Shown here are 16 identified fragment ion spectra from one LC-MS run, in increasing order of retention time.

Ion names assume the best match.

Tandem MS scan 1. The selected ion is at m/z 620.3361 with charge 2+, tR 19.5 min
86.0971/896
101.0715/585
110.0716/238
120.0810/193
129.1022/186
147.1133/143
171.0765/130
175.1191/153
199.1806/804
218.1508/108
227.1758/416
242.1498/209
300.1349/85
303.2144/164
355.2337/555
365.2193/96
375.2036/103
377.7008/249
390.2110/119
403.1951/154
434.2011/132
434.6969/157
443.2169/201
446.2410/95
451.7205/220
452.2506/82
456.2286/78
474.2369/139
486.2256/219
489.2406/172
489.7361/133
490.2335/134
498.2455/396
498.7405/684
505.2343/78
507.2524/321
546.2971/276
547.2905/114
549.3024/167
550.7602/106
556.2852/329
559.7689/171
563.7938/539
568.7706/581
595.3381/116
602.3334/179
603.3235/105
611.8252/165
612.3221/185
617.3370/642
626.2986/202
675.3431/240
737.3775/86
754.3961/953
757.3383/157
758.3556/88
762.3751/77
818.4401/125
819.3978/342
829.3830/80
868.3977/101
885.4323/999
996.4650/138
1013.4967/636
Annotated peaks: 86.0971 = Imm-L/I; 101.0715 = Imm-Q; 110.0716 = Imm-H; 129.1022 = y1-H2O; 147.1133 = y1; 199.1806 = a2; 227.1758 = b2; 242.1498 = int(LQ); 303.2144 = y2; 355.2337 = b3; 377.7008 = y6++; 443.2169 = y7++; 498.2455 = y8-H2O++; 498.7405 = y8-NH3++; 507.2524 = y8++; 546.2971 = y4; 547.2905 = b9++; 563.7938 = y9++; 611.8252 = precursor-NH3++; 612.3221 = precursor-NH3++ M+1; 617.3370 = y5; 737.3775 = y6-NH3; 754.3961 = y6; 885.4323 = y7; 996.4650 = y8-NH3; 1013.4967 = y8
Likeliest peptide: ILQMHANERK (99%)
Modified residues: none
Chemical formula: C52H90N18O15S
Calculated mass: 1238.6554 Da
Error: +1.8 ppm
Cleavages seen: 8 of 9
Residues the ladder does not order: N7-E8

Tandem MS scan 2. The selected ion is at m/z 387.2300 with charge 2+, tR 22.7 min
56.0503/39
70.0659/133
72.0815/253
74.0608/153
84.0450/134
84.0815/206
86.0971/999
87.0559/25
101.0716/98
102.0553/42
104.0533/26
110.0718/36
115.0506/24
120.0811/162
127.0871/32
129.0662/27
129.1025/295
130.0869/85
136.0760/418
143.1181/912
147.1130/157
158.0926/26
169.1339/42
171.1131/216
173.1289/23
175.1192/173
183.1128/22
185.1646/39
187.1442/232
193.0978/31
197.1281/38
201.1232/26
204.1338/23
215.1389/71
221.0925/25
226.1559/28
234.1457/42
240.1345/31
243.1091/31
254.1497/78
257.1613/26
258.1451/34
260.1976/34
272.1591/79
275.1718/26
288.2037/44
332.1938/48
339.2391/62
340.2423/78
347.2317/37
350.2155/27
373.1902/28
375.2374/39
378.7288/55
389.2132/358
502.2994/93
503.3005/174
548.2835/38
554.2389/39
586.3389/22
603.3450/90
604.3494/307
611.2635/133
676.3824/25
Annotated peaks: 74.0608 = Imm-T; 84.0450 = Imm-Q-NH3; 84.0815 = Imm-K-NH3; 86.0971 = Imm-L/I; 87.0559 = int(GG-CO); 101.0716 = Imm-Q; 115.0506 = int(GG); 129.1025 = y1-H2O; 130.0869 = y1-NH3; 143.1181 = a2; 147.1130 = y1; 171.1131 = b2; 187.1442 = int(LT-CO); 197.1281 = int(LT-H2O); 215.1389 = int(LT); 243.1091 = int(GGQ); 254.1497 = b3-H2O; 257.1613 = y2-H2O; 258.1451 = y2-NH3; 272.1591 = b3; 275.1718 = y2; 332.1938 = y3; 389.2132 = y4; 502.2994 = y5; 603.3450 = y6
Likeliest peptide: GLTIGGQK (99%)
Modified residues: none
Chemical formula: C33H60N10O11
Calculated mass: 772.4443 Da
Error: +1.5 ppm
Cleavages seen: 6 of 7
Residues the ladder does not order: G1-L2

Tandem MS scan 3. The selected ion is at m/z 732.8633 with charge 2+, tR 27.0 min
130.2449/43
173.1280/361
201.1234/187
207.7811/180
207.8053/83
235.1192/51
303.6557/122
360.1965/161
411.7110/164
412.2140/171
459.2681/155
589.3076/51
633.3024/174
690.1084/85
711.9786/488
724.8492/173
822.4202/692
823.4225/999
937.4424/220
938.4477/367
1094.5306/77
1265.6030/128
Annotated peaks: 173.1280 = a2; 201.1234 = b2; 360.1965 = y3; 411.7110 = y7++; 412.2140 = y7++ M+1; 459.2681 = y4; 822.4202 = y7; 937.4424 = y8
Likeliest peptide: SLGNGVDPHEVANR (90%)
Modified residues: none
Chemical formula: C60H97N21O22
Calculated mass: 1463.7117 Da
Error: +0.2 ppm
Cleavages seen: 5 of 13
Protein match: Isoleucine--tRNA ligase (ileS, A0A2S8J180)
Residues the ladder does not order: S1-L2, G3-V6, P8-E10, A12-R14

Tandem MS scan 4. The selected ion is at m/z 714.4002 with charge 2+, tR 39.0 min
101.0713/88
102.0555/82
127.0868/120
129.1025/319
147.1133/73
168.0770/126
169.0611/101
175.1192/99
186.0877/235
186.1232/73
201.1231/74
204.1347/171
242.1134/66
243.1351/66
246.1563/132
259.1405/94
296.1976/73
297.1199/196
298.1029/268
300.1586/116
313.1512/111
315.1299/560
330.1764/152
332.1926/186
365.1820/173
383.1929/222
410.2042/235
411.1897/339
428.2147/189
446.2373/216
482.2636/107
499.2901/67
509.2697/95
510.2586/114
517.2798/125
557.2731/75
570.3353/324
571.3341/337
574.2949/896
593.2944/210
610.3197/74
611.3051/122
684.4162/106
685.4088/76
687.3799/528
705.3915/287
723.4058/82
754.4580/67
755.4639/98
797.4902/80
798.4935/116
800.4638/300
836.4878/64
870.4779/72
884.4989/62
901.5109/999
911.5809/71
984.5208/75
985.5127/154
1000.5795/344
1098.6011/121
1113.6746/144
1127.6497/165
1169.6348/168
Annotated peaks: 101.0713 = a1; 102.0555 = Imm-E; 129.1025 = y1-H2O; 147.1133 = y1; 168.0770 = b2-H2O; 169.0611 = b2-NH3; 186.0877 = b2; 186.1232 = y2-H2O; 201.1231 = int(VT); 204.1347 = y2; 243.1351 = int(EL); 297.1199 = b3-H2O; 298.1029 = b3-NH3; 300.1586 = int(GEL); 315.1299 = b3; 332.1926 = y4; 410.2042 = b4-H2O; 411.1897 = b4-NH3; 428.2147 = b4; 446.2373 = y5; 509.2697 = b5-H2O; 510.2586 = b5-NH3; 557.2731 = y7-NH3; 574.2949 = y7; 610.3197 = b6-H2O; 611.3051 = b6-NH3; 687.3799 = y8; 705.3915 = precursor-H2O++; 723.4058 = b7-H2O; 800.4638 = y9; 836.4878 = b8-H2O; 901.5109 = y10; 1000.5795 = y11; 1113.6746 = y12
Likeliest peptide: QGELVTLIGANGAGK (99%)
Modified residues: none
Chemical formula: C61H106N18O21
Calculated mass: 1426.7780 Da
Error: +5.5 ppm
Cleavages seen: 11 of 14
Residues the ladder does not order: Q1-G2, G9-A10, G12-A13

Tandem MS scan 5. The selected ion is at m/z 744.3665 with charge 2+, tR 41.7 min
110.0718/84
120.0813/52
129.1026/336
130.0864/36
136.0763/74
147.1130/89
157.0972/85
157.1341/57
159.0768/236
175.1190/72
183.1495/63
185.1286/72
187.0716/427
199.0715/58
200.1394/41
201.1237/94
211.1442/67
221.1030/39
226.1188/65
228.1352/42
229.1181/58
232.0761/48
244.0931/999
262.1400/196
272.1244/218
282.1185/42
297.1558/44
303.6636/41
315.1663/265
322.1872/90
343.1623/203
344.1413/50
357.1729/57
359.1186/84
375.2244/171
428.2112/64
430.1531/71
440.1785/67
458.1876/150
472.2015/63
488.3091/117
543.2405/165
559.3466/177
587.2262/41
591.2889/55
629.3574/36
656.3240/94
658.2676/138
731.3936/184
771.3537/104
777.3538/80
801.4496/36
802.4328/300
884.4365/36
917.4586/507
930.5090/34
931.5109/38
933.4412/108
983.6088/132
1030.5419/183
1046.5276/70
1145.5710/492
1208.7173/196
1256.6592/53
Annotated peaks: 129.1026 = y1-H2O; 130.0864 = y1-NH3; 147.1130 = y1; 157.0972 = int(GV); 157.1341 = int(AL-CO); 159.0768 = a2; 185.1286 = int(AL); 187.0716 = b2; 201.1237 = int(DI-CO); 228.1352 = int(AGV); 229.1181 = int(DI); 244.0931 = b3; 262.1400 = y2; 272.1244 = int(GVD); 315.1663 = a4; 343.1623 = b4; 359.1186 = int(DAGD); 375.2244 = y3; 440.1785 = b5-H2O; 458.1876 = b5; 488.3091 = y4; 559.3466 = y5; 731.3936 = y7; 802.4328 = y8; 917.4586 = y9; 1030.5419 = y10; 1145.5710 = y11
Likeliest peptide: DAGVDIDAGDALIDK (99%)
Modified residues: none
Chemical formula: C62H102N16O26
Calculated mass: 1486.7151 Da
Error: +2.2 ppm
Cleavages seen: 12 of 14
Residues the ladder does not order: D1-A2, G9-D10

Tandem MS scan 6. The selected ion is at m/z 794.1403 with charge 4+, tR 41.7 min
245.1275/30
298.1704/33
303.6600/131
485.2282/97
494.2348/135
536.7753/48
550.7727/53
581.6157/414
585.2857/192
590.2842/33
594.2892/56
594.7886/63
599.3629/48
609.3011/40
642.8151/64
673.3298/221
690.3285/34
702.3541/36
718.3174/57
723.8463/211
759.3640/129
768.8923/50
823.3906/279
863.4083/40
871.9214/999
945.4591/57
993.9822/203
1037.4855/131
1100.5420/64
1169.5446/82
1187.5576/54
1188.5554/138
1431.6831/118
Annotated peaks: 245.1275 = int(PF); 485.2282 = b9-H2O++; 494.2348 = b9++; 550.7727 = b10++; 581.6157 = y19+++; 585.2857 = b11-H2O++; 590.2842 = y6; 594.2892 = b11++; 594.7886 = b11++ M+1; 609.3011 = y12++; 642.8151 = b12++; 673.3298 = y14++; 690.3285 = a6; 718.3174 = b6; 723.8463 = y15++; 759.3640 = y16++; 823.3906 = y18++; 863.4083 = y19-NH3++; 871.9214 = y19++; 945.4591 = y20++; 993.9822 = y21++; 1037.4855 = y22++; 1100.5420 = b10; 1169.5446 = b11-H2O; 1187.5576 = b11; 1431.6831 = b13
Likeliest peptide: VETHNHPTAISPFPGAATGAGGEIRDEGATGR (90%)
Modified residues: none
Chemical formula: C134H209N43O47
Calculated mass: 3172.5286 Da
Error: +1.1 ppm
Cleavages seen: 12 of 31
Residues the ladder does not order: V1-H6, P7-A9, G15-A16, G19-A20, G21-D26, E27-R32

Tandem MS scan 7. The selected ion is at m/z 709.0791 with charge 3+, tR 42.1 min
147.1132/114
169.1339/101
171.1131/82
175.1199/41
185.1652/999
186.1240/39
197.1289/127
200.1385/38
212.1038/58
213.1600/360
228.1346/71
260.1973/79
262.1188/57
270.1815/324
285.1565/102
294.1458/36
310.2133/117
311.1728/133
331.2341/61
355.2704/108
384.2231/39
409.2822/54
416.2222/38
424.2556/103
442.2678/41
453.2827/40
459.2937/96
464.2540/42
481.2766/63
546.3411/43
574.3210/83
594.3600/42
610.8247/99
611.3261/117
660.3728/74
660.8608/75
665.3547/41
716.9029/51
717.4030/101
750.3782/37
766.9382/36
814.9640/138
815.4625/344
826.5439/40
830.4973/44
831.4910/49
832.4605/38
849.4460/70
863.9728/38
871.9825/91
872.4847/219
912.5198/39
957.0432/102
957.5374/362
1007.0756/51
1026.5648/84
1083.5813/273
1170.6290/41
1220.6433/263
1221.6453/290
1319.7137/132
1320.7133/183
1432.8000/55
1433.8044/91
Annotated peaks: 147.1132 = y1; 169.1339 = int(PV-CO); 171.1131 = int(GI); 185.1652 = a2; 197.1289 = int(PV); 200.1385 = int(IN-CO); 212.1038 = int(NP); 213.1600 = b2; 228.1346 = int(IN); 260.1973 = y2; 270.1815 = b3; 285.1565 = int(GIN); 310.2133 = int(PVI); 311.1728 = int(NPV); 331.2341 = y3; 384.2231 = int(VGIN); 409.2822 = int(PVIV); 424.2556 = int(INPV); 442.2678 = y4-NH3; 459.2937 = y4; 546.3411 = int(PVIVH); 574.3210 = y5; 594.3600 = b6; 610.8247 = y12++; 611.3261 = y12++ M+1; 716.9029 = y14++; 814.9640 = y16++; 815.4625 = y7; 871.9825 = y17++; 912.5198 = y8; 957.0432 = y19++; 1026.5648 = y10; 1083.5813 = y11; 1220.6433 = y12; 1221.6453 = y12 M+1; 1319.7137 = y13; 1320.7133 = y13 M+1; 1432.8000 = y14; 1433.8044 = y14 M+1
Likeliest peptide: LVGINPVIVHGGGPQIDQALK (99%)
Modified residues: none
Chemical formula: C96H161N27O27
Calculated mass: 2124.2055 Da
Error: +4.7 ppm
Cleavages seen: 17 of 20
Residues the ladder does not order: L1-V2, Q15-I16

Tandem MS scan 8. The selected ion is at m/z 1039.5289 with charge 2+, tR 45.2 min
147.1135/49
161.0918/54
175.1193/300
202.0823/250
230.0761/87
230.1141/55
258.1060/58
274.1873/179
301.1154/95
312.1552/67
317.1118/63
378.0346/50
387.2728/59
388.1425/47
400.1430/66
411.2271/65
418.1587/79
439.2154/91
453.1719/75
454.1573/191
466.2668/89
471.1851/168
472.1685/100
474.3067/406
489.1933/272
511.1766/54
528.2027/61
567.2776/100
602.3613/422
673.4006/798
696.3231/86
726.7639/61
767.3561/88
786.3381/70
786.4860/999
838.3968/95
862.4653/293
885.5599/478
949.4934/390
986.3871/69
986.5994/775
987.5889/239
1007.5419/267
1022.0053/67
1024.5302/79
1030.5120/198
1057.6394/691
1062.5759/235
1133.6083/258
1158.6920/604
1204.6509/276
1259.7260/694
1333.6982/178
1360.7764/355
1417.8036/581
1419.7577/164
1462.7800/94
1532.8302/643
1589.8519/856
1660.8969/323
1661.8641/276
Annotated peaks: 161.0918 = a2; 175.1193 = y1; 202.0823 = int(DN-CO); 230.0761 = int(DN); 274.1873 = y2; 301.1154 = int(DNA); 317.1118 = int(SDN); 387.2728 = y3; 400.1430 = b4-H2O; 418.1587 = b4; 471.1851 = b5-H2O; 472.1685 = b5-NH3; 474.3067 = y4; 489.1933 = b5; 528.2027 = b6-H2O; 602.3613 = y5; 673.4006 = y6; 786.4860 = y7; 885.5599 = y8; 986.5994 = y9; 1030.5120 = precursor-H2O++; 1057.6394 = y10; 1158.6920 = y11; 1259.7260 = y12; 1360.7764 = y13; 1417.8036 = y14; 1532.8302 = y15; 1589.8519 = y16; 1660.8969 = y17
Likeliest peptide: TSDNAGDGTTTATVLAQSIVR (99%)
Modified residues: none
Chemical formula: C84H144N26O35
Calculated mass: 2077.0287 Da
Error: +7.0 ppm
Cleavages seen: 17 of 20
Residues the ladder does not order: T1-N4

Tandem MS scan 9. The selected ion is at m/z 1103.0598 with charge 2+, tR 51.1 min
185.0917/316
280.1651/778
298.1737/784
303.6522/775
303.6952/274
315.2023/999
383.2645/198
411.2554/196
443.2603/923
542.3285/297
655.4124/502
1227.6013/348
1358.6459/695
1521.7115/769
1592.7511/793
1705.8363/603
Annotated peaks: 185.0917 = b2-H2O; 298.1737 = y3-NH3; 315.2023 = y3; 411.2554 = int(PSII); 443.2603 = y5; 542.3285 = y6; 655.4124 = y7; 1227.6013 = y12; 1358.6459 = y13; 1521.7115 = y14; 1592.7511 = y15; 1705.8363 = y16
Likeliest peptide: TTPSIIAYMDDNEVLVGAPAK (90%)
Modified residues: none
Chemical formula: C97H157N23O33S
Calculated mass: 2204.1035 Da
Error: +0.7 ppm
Cleavages seen: 9 of 20
Residues the ladder does not order: T1-I5, D10-V14, G17-A18, P19-K21

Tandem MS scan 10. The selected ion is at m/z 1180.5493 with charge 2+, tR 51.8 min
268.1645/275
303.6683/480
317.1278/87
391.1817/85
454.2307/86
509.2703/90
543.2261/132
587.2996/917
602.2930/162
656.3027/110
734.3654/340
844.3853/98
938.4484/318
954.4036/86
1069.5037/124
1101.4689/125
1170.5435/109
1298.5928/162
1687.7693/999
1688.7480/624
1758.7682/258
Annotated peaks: 268.1645 = b3-H2O; 317.1278 = int(ANM); 391.1817 = y3; 454.2307 = b5-NH3; 587.2996 = y5; 602.2930 = b6; 656.3027 = b7-NH3; 734.3654 = y6; 844.3853 = y15++; 938.4484 = y8; 1069.5037 = y9; 1170.5435 = y10; 1298.5928 = y12; 1687.7693 = y15; 1758.7682 = y16
Likeliest peptide: ATIANMAPEYGATMGFFPVDEK (90%)
Modified residues: none
Chemical formula: C106H158N24O33S2
Calculated mass: 2359.0865 Da
Error: -1.0 ppm
Cleavages seen: 9 of 21
Residues the ladder does not order: A1-M6, P8-Y10, G11-A12, G15-F16, P18-V19, D20-K22

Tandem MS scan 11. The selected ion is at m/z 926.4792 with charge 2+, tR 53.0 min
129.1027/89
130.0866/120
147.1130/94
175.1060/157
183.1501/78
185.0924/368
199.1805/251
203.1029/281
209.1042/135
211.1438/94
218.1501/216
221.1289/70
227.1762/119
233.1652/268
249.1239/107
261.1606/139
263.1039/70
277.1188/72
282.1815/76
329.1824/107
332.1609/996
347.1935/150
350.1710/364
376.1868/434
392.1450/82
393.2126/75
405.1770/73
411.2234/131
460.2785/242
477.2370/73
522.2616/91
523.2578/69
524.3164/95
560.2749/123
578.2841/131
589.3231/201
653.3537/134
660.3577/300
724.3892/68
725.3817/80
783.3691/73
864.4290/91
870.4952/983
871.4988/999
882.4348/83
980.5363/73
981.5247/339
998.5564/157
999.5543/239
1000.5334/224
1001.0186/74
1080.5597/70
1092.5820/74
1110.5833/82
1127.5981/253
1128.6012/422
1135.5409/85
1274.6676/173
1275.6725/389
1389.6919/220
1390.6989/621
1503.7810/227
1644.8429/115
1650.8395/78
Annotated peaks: 129.1027 = y1-H2O; 130.0866 = y1-NH3; 147.1130 = y1; 175.1060 = a2; 183.1501 = int(PI-CO); 185.0924 = b2-H2O; 203.1029 = b2; 211.1438 = int(PI); 218.1501 = y2; 221.1289 = int(TF-CO); 233.1652 = int(FL-CO); 249.1239 = int(TF); 261.1606 = int(FL); 263.1039 = int(DF); 277.1188 = int(FE); 282.1815 = int(PIA); 329.1824 = y3-H2O; 332.1609 = b3-H2O; 347.1935 = y3; 350.1710 = b3; 376.1868 = int(FLD); 392.1450 = int(DFE); 405.1770 = int(FEQ); 411.2234 = int(PIAE); 460.2785 = y4; 477.2370 = int(TFLD); 523.2578 = int(FLDF); 560.2749 = b5-H2O; 578.2841 = b5; 589.3231 = y5; 653.3537 = int(PIAELE); 660.3577 = y6; 870.4952 = y8; 871.4988 = y8 M+1; 980.5363 = y9-H2O; 981.5247 = y9-NH3; 998.5564 = y9; 1127.5981 = y10; 1274.6676 = y11; 1389.6919 = y12
Likeliest peptide: TTFLDFEQPIAELEAK (99%)
Modified residues: none
Chemical formula: C85H130N18O28
Calculated mass: 1850.9302 Da
Error: +7.4 ppm
Cleavages seen: 13 of 15
Residues the ladder does not order: P9-I10

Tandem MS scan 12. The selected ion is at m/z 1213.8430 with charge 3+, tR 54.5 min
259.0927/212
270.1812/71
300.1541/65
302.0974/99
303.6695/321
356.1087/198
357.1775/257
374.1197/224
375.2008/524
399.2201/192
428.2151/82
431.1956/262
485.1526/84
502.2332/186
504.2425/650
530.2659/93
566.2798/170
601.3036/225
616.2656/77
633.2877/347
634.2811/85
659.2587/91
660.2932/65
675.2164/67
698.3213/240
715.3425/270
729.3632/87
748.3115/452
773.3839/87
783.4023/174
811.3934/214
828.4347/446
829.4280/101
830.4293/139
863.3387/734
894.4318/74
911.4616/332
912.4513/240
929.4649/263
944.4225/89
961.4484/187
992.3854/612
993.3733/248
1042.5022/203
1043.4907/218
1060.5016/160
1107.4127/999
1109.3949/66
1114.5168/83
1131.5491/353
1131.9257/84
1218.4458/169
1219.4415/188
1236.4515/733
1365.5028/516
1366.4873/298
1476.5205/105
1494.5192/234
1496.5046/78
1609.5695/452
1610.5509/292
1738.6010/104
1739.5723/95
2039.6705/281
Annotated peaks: 259.0927 = int(EE); 270.1812 = b3; 300.1541 = int(AVE); 302.0974 = int(GDE); 356.1087 = int(DEE-H2O); 357.1775 = int(LDQ); 374.1197 = int(DEE); 375.2008 = y3; 399.2201 = b4; 428.2151 = int(ALDQ); 431.1956 = int(AVEM); 504.2425 = y4; 530.2659 = b5; 601.3036 = b6; 616.2656 = y5-NH3; 633.2877 = y5; 698.3213 = b7-NH3; 715.3425 = b7; 748.3115 = y6; 811.3934 = b8-NH3; 828.4347 = b8; 863.3387 = y7; 911.4616 = b9-H2O; 912.4513 = b9-NH3; 929.4649 = b9; 992.3854 = y8; 1042.5022 = b10-H2O; 1043.4907 = b10-NH3; 1060.5016 = b10; 1107.4127 = y9; 1114.5168 = b11-NH3; 1131.5491 = b11; 1131.9257 = y19-H2O++; 1218.4458 = y10-H2O; 1219.4415 = y10-NH3; 1236.4515 = y10; 1365.5028 = y11; 1476.5205 = y12-H2O; 1494.5192 = y12; 1609.5695 = y13; 1738.6010 = y14; 2039.6705 = y17
Likeliest peptide: VAVEMANLTMALDQLGDEEDEEEDEDDEEERA (99%)
Modified residues: none
Chemical formula: C145H227N37O68S2
Calculated mass: 3638.4884 Da
Error: +5.2 ppm
Cleavages seen: 22 of 31
Protein match: 6,7-dimethyl-8-ribityllumazine synthase (ribH, A0A105PJ05)
Residues the ladder does not order: V1-V3, L12-L15, G16-E18, E30-A32

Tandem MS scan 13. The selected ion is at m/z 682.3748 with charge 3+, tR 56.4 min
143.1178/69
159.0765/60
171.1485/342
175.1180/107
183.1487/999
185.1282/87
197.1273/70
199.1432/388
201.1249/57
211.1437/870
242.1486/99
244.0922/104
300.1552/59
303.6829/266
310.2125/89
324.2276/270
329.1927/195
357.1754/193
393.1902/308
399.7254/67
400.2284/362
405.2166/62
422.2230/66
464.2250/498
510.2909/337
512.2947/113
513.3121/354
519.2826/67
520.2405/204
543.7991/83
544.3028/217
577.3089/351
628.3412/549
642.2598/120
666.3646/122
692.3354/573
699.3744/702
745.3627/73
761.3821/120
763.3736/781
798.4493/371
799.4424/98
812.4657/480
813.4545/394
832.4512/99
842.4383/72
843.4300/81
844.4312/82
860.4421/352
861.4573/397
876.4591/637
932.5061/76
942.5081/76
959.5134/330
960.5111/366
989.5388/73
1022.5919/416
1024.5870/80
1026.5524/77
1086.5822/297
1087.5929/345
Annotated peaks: 171.1485 = a2; 175.1180 = y1; 199.1432 = b2; 300.1552 = int(LAD); 310.2125 = int(VPL); 324.2276 = int(PLL); 329.1927 = y3-CH4SO; 357.1754 = int(LQD); 393.1902 = y3; 400.2284 = y4-CH4SO; 464.2250 = y4; 510.2909 = int(PLLAD); 513.3121 = y5-CH4SO; 543.7991 = y10++; 577.3089 = y5; 628.3412 = y6-CH4SO; 692.3354 = y6; 699.3744 = y7-CH4SO; 745.3627 = y7-H2O; 763.3736 = y7; 832.4512 = a8; 842.4383 = b8-H2O; 860.4421 = b8; 876.4591 = y8; 959.5134 = b9; 960.5111 = b9 M+1; 989.5388 = y9; 1022.5919 = y10-CH4SO; 1086.5822 = y10; 1087.5929 = y10 M+1
Likeliest peptide: VVLQDFTGVPLLADIAAM[Oxidation]R (99%)
Modified residues: oxidation on M18
Chemical formula: C92H153N23O27S
Calculated mass: 2044.1027 Da
Error: -0.1 ppm
Cleavages seen: 11 of 18
Residues the ladder does not order: L3-G8, A17-M18

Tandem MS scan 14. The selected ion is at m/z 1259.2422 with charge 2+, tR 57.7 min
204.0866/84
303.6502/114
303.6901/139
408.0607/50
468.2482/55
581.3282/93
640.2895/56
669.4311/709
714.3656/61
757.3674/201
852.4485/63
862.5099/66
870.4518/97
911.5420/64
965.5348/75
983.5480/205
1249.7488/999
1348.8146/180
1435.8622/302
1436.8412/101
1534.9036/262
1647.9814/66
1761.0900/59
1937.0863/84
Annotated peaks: 581.3282 = int(PGALEI); 640.2895 = b7-H2O; 669.4311 = y6; 757.3674 = b8; 852.4485 = b9-H2O; 870.4518 = b9; 911.5420 = y8; 965.5348 = b10-H2O; 983.5480 = b10; 1249.7488 = y12; 1348.8146 = y13; 1435.8622 = y14; 1534.9036 = y15; 1647.9814 = y16; 1761.0900 = y17
Likeliest peptide: LGVSGEDVLLVSVPGALEIPLALQK (90%)
Modified residues: none
Chemical formula: C115H197N27O35
Calculated mass: 2516.4465 Da
Error: +9.3 ppm
Cleavages seen: 8 of 24
Protein match: 6,7-dimethyl-8-ribityllumazine synthase (ribH, A0A117XC07)
Residues the ladder does not order: L1-V8, P14-L17, E18-I19, P20-K25

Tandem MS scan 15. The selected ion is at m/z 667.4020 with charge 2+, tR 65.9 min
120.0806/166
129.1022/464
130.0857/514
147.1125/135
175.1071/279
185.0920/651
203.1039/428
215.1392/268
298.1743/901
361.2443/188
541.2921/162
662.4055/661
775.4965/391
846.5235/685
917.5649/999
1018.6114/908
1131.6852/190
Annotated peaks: 129.1022 = y1-H2O; 130.0857 = y1-NH3; 147.1125 = y1; 175.1071 = a2; 185.0920 = b2-H2O; 203.1039 = b2; 215.1392 = int(TL); 298.1743 = b3-H2O; 361.2443 = y3; 541.2921 = b6-H2O; 662.4055 = y6; 775.4965 = y7; 846.5235 = y8; 917.5649 = y9; 1018.6114 = y10; 1131.6852 = y11
Likeliest peptide: TTLTAAITTVLTK (99%)
Modified residues: none
Chemical formula: C59H108N14O20
Calculated mass: 1332.7864 Da
Error: +2.3 ppm
Cleavages seen: 8 of 12
Residues the ladder does not order: T8-V10, L11-T12

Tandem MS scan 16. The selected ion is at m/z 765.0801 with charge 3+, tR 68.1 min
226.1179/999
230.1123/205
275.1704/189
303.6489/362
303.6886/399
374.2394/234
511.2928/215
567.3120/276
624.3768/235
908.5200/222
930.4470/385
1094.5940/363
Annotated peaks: 275.1704 = y3; 374.2394 = y4; 511.2928 = y5; 567.3120 = int(PQIEV); 624.3768 = y6; 908.5200 = y9; 1094.5940 = y11
Likeliest peptide: GVPQIEVTFDIDANGILHVGAK (90%)
Modified residues: none
Chemical formula: C103H165N27O32
Calculated mass: 2292.2114 Da
Error: +3.1 ppm
Cleavages seen: 6 of 21
Residues the ladder does not order: G1-I11, D12-A13, N14-I16, G20-K22

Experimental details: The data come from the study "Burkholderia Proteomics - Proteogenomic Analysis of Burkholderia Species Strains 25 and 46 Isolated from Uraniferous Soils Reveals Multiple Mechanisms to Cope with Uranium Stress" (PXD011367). The sample derives from Burkholderia sp. H5.7(2011). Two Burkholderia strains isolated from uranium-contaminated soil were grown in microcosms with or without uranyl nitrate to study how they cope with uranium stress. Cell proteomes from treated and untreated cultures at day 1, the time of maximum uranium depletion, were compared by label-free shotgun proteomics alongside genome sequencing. Recorded for this sample: strain: SRS-46; genome: SAMN08567954; material: cells; treatment: untreated (no uranium); dose: 0 µM uranium; time: 1 day; medium: 4 M medium with 0.04% yeast extract. Digested with trypsin. The spectra were recorded on Q Exactive.